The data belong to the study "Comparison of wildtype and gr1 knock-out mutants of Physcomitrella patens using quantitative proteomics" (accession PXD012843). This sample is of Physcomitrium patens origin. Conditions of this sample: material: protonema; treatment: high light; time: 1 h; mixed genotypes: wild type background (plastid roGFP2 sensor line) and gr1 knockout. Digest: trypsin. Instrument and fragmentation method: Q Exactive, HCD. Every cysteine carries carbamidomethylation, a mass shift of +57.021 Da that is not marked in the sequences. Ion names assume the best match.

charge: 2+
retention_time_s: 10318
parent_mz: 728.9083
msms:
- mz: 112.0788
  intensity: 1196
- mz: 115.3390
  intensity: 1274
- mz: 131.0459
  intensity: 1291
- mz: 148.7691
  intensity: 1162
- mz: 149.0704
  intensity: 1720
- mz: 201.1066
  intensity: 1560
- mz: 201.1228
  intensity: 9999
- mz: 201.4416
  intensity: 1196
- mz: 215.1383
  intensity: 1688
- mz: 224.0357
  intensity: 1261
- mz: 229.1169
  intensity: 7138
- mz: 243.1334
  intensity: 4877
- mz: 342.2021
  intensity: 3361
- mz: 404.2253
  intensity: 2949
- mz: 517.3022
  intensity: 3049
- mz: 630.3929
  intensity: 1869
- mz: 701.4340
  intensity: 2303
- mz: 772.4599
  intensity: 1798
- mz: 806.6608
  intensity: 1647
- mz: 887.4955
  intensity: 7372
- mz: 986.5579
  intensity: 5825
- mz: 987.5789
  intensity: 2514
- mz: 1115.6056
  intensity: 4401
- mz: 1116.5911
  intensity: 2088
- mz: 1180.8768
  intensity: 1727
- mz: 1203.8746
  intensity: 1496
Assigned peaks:
201.1228	a2
215.1383	internal LE-CO
229.1169	b2
243.1334	internal LE
342.2021	b3
404.2253	y4
517.3022	y5
630.3929	y6
701.4340	y7
772.4599	y8
887.4955	y9
986.5579	y10
1115.6056	y11
Possible sequences:
  DILEVDAALIATGR, probability 99%
Modified residues: none
Chemical formula: C63H109N17O22
Mass error: +6.0 ppm
Intensity explained: 74%
Cleavages seen: 9 of 13
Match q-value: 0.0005
Precursor neutral mass: 1455.802 Da
Order taken from the database: D1-I2, A11-R14